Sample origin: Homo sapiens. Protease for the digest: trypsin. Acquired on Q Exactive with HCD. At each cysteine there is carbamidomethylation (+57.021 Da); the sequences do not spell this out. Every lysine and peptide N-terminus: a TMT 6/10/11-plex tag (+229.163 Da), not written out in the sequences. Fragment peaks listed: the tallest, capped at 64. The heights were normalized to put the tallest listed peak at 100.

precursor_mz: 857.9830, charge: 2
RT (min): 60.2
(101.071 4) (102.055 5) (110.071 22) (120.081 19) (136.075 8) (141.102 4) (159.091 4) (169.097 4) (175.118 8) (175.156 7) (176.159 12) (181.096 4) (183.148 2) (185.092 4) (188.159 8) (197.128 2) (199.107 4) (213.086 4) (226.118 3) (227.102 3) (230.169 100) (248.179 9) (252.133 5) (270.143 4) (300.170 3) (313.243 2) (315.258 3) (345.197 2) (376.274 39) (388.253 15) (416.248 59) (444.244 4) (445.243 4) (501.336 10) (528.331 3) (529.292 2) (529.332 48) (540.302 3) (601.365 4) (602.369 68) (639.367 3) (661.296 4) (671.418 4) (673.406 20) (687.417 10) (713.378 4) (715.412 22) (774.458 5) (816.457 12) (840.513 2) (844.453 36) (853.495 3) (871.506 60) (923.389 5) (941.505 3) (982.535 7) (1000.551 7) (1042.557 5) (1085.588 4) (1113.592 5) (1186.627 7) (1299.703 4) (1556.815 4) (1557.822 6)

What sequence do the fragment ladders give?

The precursor has m/z 857.9830 and charge 2+, which gives a neutral mass of 1713.951 Da.

The y ladder begins at 19.018 (water plus a proton) and is read from the C-terminus:
y1 376.274: +357.256 = K(+229.16)
y3 602.369: +226.095 = maybe E + P; order not shown
y4 673.406: +71.037 = A
y5 774.458: +101.052 = T
y6 871.506: +97.048 = P
y7 1000.551: +129.045 = E
y8 1186.627: +186.076 = W
y9 1299.703: +113.076 = L/I
Taking the last y ion from MH+ leaves 415.26 = W with the terminal +229.16

We read the b series from the N-terminus, starting from a proton (1.007):
b1 416.248: +415.241 = W with the terminal +229.16
b2 529.332: +113.084 = L/I
b3 715.412: +186.080 = W
b4 844.453: +129.041 = E
b5 941.505: +97.052 = P
b6 1042.557: +101.052 = T
b7 1113.592: +71.035 = A
Gap from the last b ion to MH+ - H2O: 583.36 = a gap, not read here

What the steps support is WLWEPTA[226.095 Da]K; they leave the rest open. I and L are not distinguished.

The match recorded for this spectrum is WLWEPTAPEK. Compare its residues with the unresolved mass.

226.095 Da is PE, whose residues add up to 226.095.
Its calculated mass is 1713.950 Da, and the precursor gives 1713.951.

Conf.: 0.99
Ions assigned: 102.055 (imm(E)), 141.102 (int. AP-CO), 159.091 (imm(W)), 169.097 (int. AP), 181.096 (int. PT-H2O), 199.107 (int. PT), 227.102 (int. EP), 230.169 (tag ion), 252.133 (int. PTA-H2O), 270.143 (int. PTA), 300.170 (int. LW), 376.274 (y1), 388.253 (a1), 416.248 (b1), 501.336 (a2), 529.332 (b2), 602.369 (y3), 673.406 (y4), 687.417 (a3), 715.412 (b3), 774.458 (y5), 816.457 (a4), 844.453 (b4), 853.495 (y6-H2O), 871.506 (y6), 941.505 (b5), 982.535 (y7-H2O), 1000.551 (y7), 1042.557 (b6), 1085.588 (a7), 1113.592 (b7), 1186.627 (y8), 1299.703 (y9)